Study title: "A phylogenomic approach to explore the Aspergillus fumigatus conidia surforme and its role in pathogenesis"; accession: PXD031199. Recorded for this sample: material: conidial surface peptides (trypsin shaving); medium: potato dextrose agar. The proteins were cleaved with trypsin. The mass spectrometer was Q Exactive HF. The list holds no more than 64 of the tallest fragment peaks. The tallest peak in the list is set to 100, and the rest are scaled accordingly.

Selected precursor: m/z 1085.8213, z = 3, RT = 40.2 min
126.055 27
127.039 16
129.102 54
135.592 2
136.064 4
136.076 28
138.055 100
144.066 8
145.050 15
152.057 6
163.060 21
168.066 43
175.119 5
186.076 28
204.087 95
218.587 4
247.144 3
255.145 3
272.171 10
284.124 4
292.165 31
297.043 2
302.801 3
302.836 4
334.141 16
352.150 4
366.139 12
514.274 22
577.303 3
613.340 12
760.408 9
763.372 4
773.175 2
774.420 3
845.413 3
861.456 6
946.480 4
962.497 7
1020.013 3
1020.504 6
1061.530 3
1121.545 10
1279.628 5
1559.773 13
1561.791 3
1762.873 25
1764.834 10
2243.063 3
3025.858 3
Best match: STYKPGETVN[+1216.4229]TTFVGANPR
Match probability: 0.90
Mods: an N-glycan of composition HexNAc2Hex5 on N10
Monoisotopic mass: 3254.4348 Da
Error: +2.2 ppm
Explained intensity: 68%
Backbone bonds with an ion: 11 of 18
Residues whose order the peaks leave open: S1-Y3, G6-E7, T8-N10, G15-N17
Fragment matches: 175.119 -> y(1); 272.171 -> y(2); 514.274 -> y(5); 613.340 -> y(6); 760.408 -> y(7); 861.456 -> y(8); 962.497 -> y(9); 1559.773 -> y(15); 352.150 -> b(3); 577.303 -> b(5); 763.372 -> b(7); 1279.628 -> b(12); 255.145 -> y(2)-NH3; 334.141 -> b(3)-H2O; 138.055 -> HexNAc fragment; 144.066 -> HexNAc fragment; 168.066 -> HexNAc-2H2O; 186.076 -> HexNAc-H2O; 204.087 -> HexNAc; 366.139 -> HexHexNAc; 1020.013 -> Y0^2+; 1121.545 -> Y1^2+; 247.144 -> internal FV; 284.124 -> internal PGE; 292.165 -> internal YK; 136.076 -> Y immonium